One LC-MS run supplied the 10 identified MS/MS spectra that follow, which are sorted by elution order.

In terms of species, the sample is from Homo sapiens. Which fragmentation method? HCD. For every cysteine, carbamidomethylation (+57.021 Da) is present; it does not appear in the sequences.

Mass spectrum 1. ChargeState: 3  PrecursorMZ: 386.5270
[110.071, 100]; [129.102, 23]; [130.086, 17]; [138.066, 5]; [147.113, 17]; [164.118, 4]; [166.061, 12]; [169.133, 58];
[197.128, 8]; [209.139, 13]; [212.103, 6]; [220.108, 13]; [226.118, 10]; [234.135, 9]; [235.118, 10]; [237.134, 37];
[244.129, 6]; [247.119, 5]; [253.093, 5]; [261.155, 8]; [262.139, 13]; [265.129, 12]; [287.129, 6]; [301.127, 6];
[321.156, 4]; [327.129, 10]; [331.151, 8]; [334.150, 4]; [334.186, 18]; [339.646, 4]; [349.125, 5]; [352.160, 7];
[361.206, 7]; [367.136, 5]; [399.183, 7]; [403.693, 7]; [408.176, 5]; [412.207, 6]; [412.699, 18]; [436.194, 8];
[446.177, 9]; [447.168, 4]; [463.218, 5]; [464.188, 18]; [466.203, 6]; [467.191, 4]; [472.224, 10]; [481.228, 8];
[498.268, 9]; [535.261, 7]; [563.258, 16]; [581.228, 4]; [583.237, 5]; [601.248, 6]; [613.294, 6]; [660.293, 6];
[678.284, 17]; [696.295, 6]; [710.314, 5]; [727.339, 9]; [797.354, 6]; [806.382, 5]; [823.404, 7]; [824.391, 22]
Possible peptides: {"PVHPNDHVN[+0.9840]K": "99%"}
Precursor mass error: -2.9 ppm
Backbone bonds with an ion: 8 of 9
Taxon: Homo sapiens
Assignments:
| m/z | ion |
|---|---|
| 147.113 | y1+ |
| 262.139 | y2+ |
| 361.206 | y3+ |
| 498.268 | y4+ |
| 613.294 | y5+ |
| 727.339 | y6+ |
| 824.391 | y7+ |
| 412.699 | y7++ |
| 481.228 | y8++ |
| 321.156 | y8+++ |
| 197.128 | b2+ |
| 334.186 | b3+ |
| 399.183 | b7++ |
| 129.102 | y1-H2O+ |
| 130.086 | y1-NH3+ |
| 244.129 | y2-H2O+ |
| 710.314 | y6-NH3+ |
| 806.382 | y7-H2O+ |
| 403.693 | y7-H2O++ |
| 472.224 | y8-H2O++ |
| 169.133 | a2+ |
| 209.139 | internal VH-CO |
| 212.103 | internal PN |
| 235.118 | internal HP |
| 237.134 | internal VH |
| 253.093 | internal DH |
| 327.129 | internal PND |
| 352.160 | internal DHV |
| 367.136 | internal NDH |
| 464.188 | internal HPND |
| 466.203 | internal NDHV |
| 467.191 | internal DHVN[+0.9840] |
| 563.258 | internal PNDHV |
| 678.284 | internal PNDHVN[+0.9840] |
| 110.071 | imm. H |

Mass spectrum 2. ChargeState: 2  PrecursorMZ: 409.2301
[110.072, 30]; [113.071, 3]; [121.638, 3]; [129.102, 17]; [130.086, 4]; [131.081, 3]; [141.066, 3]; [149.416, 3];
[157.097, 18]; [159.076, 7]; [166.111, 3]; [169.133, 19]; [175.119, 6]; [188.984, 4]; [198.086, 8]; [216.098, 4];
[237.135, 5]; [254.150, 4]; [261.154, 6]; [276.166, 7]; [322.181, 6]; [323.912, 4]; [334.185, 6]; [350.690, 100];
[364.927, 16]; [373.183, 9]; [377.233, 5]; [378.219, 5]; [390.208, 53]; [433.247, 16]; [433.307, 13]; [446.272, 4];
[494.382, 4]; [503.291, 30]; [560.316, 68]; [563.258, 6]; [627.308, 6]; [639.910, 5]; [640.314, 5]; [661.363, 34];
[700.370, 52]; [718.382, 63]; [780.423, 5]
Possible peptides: {"VGTGLNTR": "99%"}
Precursor mass error: +0.3 ppm
Backbone bonds with an ion: 7 of 7
Taxon: Homo sapiens
Assignments:
| m/z | ion |
|---|---|
| 175.119 | y1+ |
| 276.166 | y2+ |
| 390.208 | y3+ |
| 503.291 | y4+ |
| 560.316 | y5+ |
| 661.363 | y6+ |
| 718.382 | y7+ |
| 157.097 | b2+ |
| 373.183 | y3-NH3+ |
| 322.181 | y6-H2O++ |
| 700.370 | y7-H2O+ |
| 350.690 | y7-H2O++ |
| 129.102 | a2+ |
| 131.081 | internal GT-CO |
| 141.066 | internal GT-H2O |
| 159.076 | internal GT |
| 198.086 | internal NT-H2O |
| 216.098 | internal NT |

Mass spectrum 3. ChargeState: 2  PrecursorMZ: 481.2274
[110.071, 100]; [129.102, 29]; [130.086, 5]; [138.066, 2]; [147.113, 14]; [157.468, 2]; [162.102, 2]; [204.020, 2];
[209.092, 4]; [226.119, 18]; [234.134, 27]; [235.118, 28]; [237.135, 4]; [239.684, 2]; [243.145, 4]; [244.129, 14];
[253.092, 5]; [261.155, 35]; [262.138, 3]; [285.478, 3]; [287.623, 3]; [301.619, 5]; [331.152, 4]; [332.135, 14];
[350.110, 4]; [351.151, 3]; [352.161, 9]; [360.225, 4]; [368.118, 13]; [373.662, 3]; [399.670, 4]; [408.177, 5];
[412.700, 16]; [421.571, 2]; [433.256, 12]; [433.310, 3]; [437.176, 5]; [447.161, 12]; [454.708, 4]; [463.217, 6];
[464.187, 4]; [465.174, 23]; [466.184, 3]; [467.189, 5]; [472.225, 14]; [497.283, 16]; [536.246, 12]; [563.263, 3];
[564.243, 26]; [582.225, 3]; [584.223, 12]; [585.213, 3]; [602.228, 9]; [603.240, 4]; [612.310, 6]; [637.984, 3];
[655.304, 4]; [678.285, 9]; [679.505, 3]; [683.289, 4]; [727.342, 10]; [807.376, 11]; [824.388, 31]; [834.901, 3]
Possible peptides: {"HPN[+0.9840]DHVNK": "99%"}
Precursor mass error: -1.1 ppm
Backbone bonds with an ion: 7 of 7
Taxon: Homo sapiens
Assignments:
| m/z | ion |
|---|---|
| 147.113 | y1+ |
| 261.155 | y2+ |
| 360.225 | y3+ |
| 497.283 | y4+ |
| 612.310 | y5+ |
| 727.342 | y6+ |
| 824.388 | y7+ |
| 412.700 | y7++ |
| 235.118 | b2+ |
| 465.174 | b4+ |
| 602.228 | b5+ |
| 301.619 | b5++ |
| 351.151 | b6++ |
| 408.177 | b7++ |
| 129.102 | y1-H2O+ |
| 130.086 | y1-NH3+ |
| 243.145 | y2-H2O+ |
| 244.129 | y2-NH3+ |
| 332.135 | b3-H2O+ |
| 447.161 | b4-H2O+ |
| 584.223 | b5-H2O+ |
| 585.213 | b5-NH3+ |
| 683.289 | b6-H2O+ |
| 437.176 | a4+ |
| 472.225 | prec-H2O++ |
| 237.135 | internal HV |
| 253.092 | internal DH |
| 352.161 | internal DHV |
| 368.118 | internal N[+0.9840]DH |
| 467.189 | internal N[+0.9840]DHV |
| 564.243 | internal PN[+0.9840]DHV |
| 678.285 | internal PN[+0.9840]DHVN |
| 110.071 | imm. H |

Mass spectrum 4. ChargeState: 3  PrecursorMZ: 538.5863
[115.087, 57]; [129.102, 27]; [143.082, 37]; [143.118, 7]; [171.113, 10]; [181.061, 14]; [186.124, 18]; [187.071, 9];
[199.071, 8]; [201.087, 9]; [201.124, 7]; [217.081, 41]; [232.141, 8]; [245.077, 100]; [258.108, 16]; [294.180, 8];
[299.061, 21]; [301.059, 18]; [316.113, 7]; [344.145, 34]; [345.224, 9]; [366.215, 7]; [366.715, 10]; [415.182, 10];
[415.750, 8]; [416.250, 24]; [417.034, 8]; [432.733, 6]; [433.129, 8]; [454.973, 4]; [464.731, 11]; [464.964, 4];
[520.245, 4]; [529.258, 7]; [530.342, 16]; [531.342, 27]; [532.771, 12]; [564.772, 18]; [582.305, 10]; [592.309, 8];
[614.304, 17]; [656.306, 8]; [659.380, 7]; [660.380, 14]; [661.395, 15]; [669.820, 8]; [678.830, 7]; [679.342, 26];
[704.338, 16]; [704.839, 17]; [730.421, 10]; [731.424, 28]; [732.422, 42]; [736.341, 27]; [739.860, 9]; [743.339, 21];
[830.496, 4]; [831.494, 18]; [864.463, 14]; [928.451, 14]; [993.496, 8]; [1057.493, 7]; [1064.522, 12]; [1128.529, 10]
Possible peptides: {"AADEVAEGKLN[+0.9840]DHFP": "99%"}
Precursor mass error: +0.1 ppm
Backbone bonds with an ion: 7 of 14
Taxon: Homo sapiens
Assignments:
| m/z | ion |
|---|---|
| 743.339 | y6+ |
| 928.451 | y8+ |
| 464.731 | y8++ |
| 1057.493 | y9+ |
| 529.258 | y9++ |
| 1128.529 | y10+ |
| 564.772 | y10++ |
| 614.304 | y11++ |
| 678.830 | y12++ |
| 736.341 | y13++ |
| 143.082 | b2+ |
| 258.108 | b3+ |
| 520.245 | y9-H2O++ |
| 669.820 | y12-H2O++ |
| 115.087 | a2+ |
| 316.113 | internal ADE |
| 344.145 | internal DEV |
| 415.182 | internal ADEV |

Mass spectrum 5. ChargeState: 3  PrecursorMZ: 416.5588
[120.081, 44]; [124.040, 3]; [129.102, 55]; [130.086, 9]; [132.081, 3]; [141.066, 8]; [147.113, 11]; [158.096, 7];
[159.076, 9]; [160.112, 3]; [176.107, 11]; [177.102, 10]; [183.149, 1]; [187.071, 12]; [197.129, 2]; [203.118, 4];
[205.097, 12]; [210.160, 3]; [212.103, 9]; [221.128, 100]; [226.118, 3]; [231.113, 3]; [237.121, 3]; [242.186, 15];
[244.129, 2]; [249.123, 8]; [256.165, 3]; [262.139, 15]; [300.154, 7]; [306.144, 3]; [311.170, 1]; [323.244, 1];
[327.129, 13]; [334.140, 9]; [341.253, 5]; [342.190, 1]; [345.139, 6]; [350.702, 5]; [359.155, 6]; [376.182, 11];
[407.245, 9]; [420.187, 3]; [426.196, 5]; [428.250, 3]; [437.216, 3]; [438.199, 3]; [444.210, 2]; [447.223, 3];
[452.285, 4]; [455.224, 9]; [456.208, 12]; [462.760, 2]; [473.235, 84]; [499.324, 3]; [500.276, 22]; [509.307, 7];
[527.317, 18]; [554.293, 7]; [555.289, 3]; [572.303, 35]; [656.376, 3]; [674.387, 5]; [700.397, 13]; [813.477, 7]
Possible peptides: {"TFGELKVPNDK": "99%"}
Precursor mass error: -0.9 ppm
Backbone bonds with an ion: 9 of 10
Taxon: Homo sapiens
Assignments:
| m/z | ion |
|---|---|
| 147.113 | y1+ |
| 262.139 | y2+ |
| 376.182 | y3+ |
| 473.235 | y4+ |
| 237.121 | y4++ |
| 572.303 | y5+ |
| 700.397 | y6+ |
| 350.702 | y6++ |
| 813.477 | y7+ |
| 407.245 | y7++ |
| 500.276 | y9++ |
| 249.123 | b2+ |
| 306.144 | b3+ |
| 129.102 | y1-H2O+ |
| 130.086 | y1-NH3+ |
| 244.129 | y2-H2O+ |
| 359.155 | y3-NH3+ |
| 455.224 | y4-H2O+ |
| 456.208 | y4-NH3+ |
| 554.293 | y5-H2O+ |
| 342.190 | y6-NH3++ |
| 462.760 | y8-H2O++ |
| 231.113 | b2-H2O+ |
| 221.128 | a2+ |
| 159.076 | internal GE-CO |
| 177.102 | internal FG-CO |
| 187.071 | internal GE |
| 197.129 | internal VP |
| 205.097 | internal FG |
| 212.103 | internal PN |
| 242.186 | internal LK |
| 300.154 | internal GEL |
| 311.170 | internal VPN |
| 327.129 | internal PND |
| 334.140 | internal FGE |
| 341.253 | internal LKV |
| 426.196 | internal VPND |
| 428.250 | internal GELK |
| 447.223 | internal FGEL |
| 120.081 | imm. F |

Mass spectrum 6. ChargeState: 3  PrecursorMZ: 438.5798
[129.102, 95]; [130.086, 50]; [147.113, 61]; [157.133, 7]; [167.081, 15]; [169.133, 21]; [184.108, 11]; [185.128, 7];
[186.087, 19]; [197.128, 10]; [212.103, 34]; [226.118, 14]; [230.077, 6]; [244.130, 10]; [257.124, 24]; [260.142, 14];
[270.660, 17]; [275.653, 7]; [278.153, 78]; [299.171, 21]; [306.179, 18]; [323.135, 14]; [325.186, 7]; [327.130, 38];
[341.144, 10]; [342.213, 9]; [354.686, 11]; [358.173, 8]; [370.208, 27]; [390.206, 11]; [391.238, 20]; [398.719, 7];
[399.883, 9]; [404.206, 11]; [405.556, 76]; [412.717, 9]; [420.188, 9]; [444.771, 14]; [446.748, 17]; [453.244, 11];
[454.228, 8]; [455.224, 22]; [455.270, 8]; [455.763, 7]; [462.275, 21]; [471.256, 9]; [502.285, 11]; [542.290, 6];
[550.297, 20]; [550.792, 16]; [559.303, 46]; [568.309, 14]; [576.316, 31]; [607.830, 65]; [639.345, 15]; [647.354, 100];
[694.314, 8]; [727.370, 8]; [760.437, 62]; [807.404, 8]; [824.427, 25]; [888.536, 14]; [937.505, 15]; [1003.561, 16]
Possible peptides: {"[+43.0058]-GLDPKIANAIMK": "98%"}
Precursor mass error: +0.2 ppm
Backbone bonds with an ion: 8 of 11
Taxon: Homo sapiens
Assignments:
| m/z | ion |
|---|---|
| 147.113 | y1+ |
| 278.153 | y2+ |
| 391.238 | y3+ |
| 462.275 | y4+ |
| 576.316 | y5+ |
| 647.354 | y6+ |
| 760.437 | y7+ |
| 888.536 | y8+ |
| 444.771 | y8++ |
| 129.102 | y1-H2O+ |
| 130.086 | y1-NH3+ |
| 260.142 | y2-H2O+ |
| 325.186 | b6-H2O++ |
| 453.244 | b9-H2O++ |
| 257.124 | internal ANA |
| 299.171 | internal IAN |
| 370.208 | internal IANA |

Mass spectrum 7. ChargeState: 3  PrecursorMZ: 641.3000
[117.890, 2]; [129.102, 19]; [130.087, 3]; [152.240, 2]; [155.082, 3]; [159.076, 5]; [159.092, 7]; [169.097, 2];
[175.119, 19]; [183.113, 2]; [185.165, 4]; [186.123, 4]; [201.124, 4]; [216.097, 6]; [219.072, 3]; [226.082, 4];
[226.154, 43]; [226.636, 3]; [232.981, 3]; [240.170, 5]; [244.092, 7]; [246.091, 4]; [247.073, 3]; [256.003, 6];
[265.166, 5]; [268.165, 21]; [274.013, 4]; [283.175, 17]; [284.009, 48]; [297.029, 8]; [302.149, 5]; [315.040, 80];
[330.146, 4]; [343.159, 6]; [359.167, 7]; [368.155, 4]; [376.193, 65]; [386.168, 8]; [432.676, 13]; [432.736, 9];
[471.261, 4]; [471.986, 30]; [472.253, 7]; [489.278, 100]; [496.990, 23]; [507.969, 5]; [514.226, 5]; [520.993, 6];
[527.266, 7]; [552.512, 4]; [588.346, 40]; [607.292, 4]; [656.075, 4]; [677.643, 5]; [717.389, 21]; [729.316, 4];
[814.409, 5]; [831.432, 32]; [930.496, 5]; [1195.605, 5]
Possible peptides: {"TGSGTQTNMNVNEVISNR": "90%"}
Precursor mass error: -9.2 ppm
Backbone bonds with an ion: 8 of 17
Taxon: Homo sapiens
Assignments:
| m/z | ion |
|---|---|
| 175.119 | y1+ |
| 376.193 | y3+ |
| 489.278 | y4+ |
| 588.346 | y5+ |
| 717.389 | y6+ |
| 831.432 | y7+ |
| 930.496 | y8+ |
| 159.076 | b2+ |
| 359.167 | y3-NH3+ |
| 472.253 | y4-NH3+ |
| 814.409 | y7-NH3+ |
| 386.168 | b5-H2O+ |
| 514.226 | b6-H2O+ |
| 729.316 | b8-H2O+ |
| 183.113 | internal IS-H2O |
| 201.124 | internal IS |
| 216.097 | internal TN |
| 226.082 | internal NE-H2O |
| 244.092 | internal NE |
| 246.091 | internal NM |
| 343.159 | internal VNE |

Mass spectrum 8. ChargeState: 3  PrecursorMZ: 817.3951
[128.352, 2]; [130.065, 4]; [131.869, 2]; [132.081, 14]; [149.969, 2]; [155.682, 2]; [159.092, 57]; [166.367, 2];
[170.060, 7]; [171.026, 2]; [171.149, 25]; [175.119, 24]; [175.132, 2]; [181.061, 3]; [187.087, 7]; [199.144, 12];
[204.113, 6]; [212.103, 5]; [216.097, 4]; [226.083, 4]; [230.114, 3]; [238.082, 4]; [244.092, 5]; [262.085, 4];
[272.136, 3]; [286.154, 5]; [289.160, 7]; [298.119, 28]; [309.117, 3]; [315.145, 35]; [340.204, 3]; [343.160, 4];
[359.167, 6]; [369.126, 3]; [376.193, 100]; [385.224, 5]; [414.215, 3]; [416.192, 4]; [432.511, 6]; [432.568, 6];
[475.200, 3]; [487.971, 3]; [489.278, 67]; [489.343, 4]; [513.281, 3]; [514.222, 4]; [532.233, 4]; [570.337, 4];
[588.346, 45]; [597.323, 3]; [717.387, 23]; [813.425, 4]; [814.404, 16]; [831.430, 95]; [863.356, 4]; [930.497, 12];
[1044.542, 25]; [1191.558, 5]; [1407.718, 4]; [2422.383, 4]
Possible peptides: {"VVWQTGSGTQTNM[+15.9949]NVNEVISNR": "99%"}
Precursor mass error: -0.9 ppm
Backbone bonds with an ion: 12 of 21
Taxon: Homo sapiens
Assignments:
| m/z | ion |
|---|---|
| 175.119 | y1+ |
| 289.160 | y2+ |
| 376.193 | y3+ |
| 489.278 | y4+ |
| 588.346 | y5+ |
| 717.387 | y6+ |
| 831.430 | y7+ |
| 930.497 | y8+ |
| 1044.542 | y9+ |
| 199.144 | b2+ |
| 385.224 | b3+ |
| 513.281 | b4+ |
| 272.136 | y2-NH3+ |
| 359.167 | y3-NH3+ |
| 570.337 | y5-H2O+ |
| 813.425 | y7-H2O+ |
| 814.404 | y7-NH3+ |
| 171.149 | a2+ |
| 212.103 | internal QT-H2O |
| 216.097 | internal TN |
| 226.083 | internal NE-H2O |
| 230.114 | internal QT |
| 244.092 | internal NE |
| 262.085 | internal NM[+15.9949] |
| 286.154 | internal VW |
| 315.145 | internal WQ |
| 343.160 | internal VNE |
| 414.215 | internal VWQ |
| 416.192 | internal WQT |
| 159.092 | imm. W |

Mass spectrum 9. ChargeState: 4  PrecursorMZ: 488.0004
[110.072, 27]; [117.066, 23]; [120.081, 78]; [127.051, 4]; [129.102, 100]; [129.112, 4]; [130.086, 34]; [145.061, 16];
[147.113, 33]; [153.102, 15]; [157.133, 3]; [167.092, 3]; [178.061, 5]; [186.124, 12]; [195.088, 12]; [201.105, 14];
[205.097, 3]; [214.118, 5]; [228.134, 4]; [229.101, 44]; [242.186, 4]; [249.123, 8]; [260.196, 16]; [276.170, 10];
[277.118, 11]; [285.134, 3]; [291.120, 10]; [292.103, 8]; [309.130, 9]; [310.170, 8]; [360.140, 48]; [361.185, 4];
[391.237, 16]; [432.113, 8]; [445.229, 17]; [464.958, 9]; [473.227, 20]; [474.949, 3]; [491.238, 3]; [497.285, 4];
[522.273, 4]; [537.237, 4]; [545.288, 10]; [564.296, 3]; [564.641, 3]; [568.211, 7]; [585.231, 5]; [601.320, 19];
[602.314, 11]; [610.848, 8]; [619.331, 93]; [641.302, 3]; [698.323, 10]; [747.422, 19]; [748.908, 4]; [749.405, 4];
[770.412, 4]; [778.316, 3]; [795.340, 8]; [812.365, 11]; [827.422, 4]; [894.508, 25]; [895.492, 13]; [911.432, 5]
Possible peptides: {"GSNGHFELNVFKPMMIK": "99%"}
Precursor mass error: +1.3 ppm
Backbone bonds with an ion: 13 of 16
Taxon: Homo sapiens
Assignments:
| m/z | ion |
|---|---|
| 147.113 | y1+ |
| 260.196 | y2+ |
| 391.237 | y3+ |
| 522.273 | y4+ |
| 619.331 | y5+ |
| 310.170 | y5++ |
| 747.422 | y6+ |
| 894.508 | y7+ |
| 497.285 | y8++ |
| 610.848 | y10++ |
| 748.908 | y12++ |
| 545.288 | y13+++ |
| 564.296 | y14+++ |
| 602.314 | y15+++ |
| 145.061 | b2+ |
| 129.102 | y1-H2O+ |
| 130.086 | y1-NH3+ |
| 242.186 | y2-H2O+ |
| 127.051 | b2-H2O+ |
| 117.066 | a2+ |
| 167.092 | internal GH-CO |
| 186.124 | internal NV-CO |
| 195.088 | internal GH |
| 201.105 | internal PM-CO |
| 214.118 | internal NV |
| 228.134 | internal LN |
| 229.101 | internal PM |
| 249.123 | internal FE-CO |
| 276.170 | internal FK |
| 277.118 | internal FE |
| 285.134 | internal HF |
| 309.130 | internal NGH |
| 360.140 | internal PMM |
| 361.185 | internal NVF |
| 473.227 | internal PMMI |
| 110.072 | imm. H |
| 120.081 | imm. F |
| 749.405 | y12++ M+1 |

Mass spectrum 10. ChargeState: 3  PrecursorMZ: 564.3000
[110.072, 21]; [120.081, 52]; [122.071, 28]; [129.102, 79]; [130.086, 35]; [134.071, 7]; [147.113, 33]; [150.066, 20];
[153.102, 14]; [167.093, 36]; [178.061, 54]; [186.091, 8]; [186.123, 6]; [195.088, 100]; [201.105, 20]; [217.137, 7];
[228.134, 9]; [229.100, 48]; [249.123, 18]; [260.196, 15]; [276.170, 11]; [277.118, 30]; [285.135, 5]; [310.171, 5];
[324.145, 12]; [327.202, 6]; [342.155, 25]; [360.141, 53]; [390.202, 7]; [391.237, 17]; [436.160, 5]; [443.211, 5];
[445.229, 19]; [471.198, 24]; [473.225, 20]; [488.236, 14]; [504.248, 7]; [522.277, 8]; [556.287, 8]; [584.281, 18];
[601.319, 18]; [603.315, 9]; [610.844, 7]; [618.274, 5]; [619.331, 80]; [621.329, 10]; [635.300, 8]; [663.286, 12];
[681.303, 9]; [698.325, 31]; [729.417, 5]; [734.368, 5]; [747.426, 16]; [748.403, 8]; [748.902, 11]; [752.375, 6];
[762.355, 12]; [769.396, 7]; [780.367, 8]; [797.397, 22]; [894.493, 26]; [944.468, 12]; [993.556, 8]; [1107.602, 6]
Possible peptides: {"GHFELNVFKPMMIK": "99%"}
Precursor mass error: +2.8 ppm
Backbone bonds with an ion: 12 of 13
Taxon: Homo sapiens
Assignments:
| m/z | ion |
|---|---|
| 147.113 | y1+ |
| 260.196 | y2+ |
| 391.237 | y3+ |
| 522.277 | y4+ |
| 619.331 | y5+ |
| 310.171 | y5++ |
| 747.426 | y6+ |
| 894.493 | y7+ |
| 993.556 | y8+ |
| 1107.602 | y9+ |
| 610.844 | y10++ |
| 748.902 | y12++ |
| 195.088 | b2+ |
| 342.155 | b3+ |
| 471.198 | b4+ |
| 584.281 | b5+ |
| 698.325 | b6+ |
| 797.397 | b7+ |
| 944.468 | b8+ |
| 129.102 | y1-H2O+ |
| 130.086 | y1-NH3+ |
| 324.145 | b3-H2O+ |
| 681.303 | b6-NH3+ |
| 780.367 | b7-NH3+ |
| 167.093 | a2+ |
| 556.287 | a5+ |
| 769.396 | a7+ |
| 201.105 | internal PM-CO |
| 228.134 | internal LN |
| 229.100 | internal PM |
| 249.123 | internal FE-CO |
| 276.170 | internal FK |
| 277.118 | internal FE |
| 285.135 | internal HF |
| 327.202 | internal LNV |
| 360.141 | internal PMM |
| 390.202 | internal FEL |
| 473.225 | internal PMMI |
| 488.236 | internal KPMM |
| 504.248 | internal FELN |
| 110.072 | imm. H |
| 120.081 | imm. F |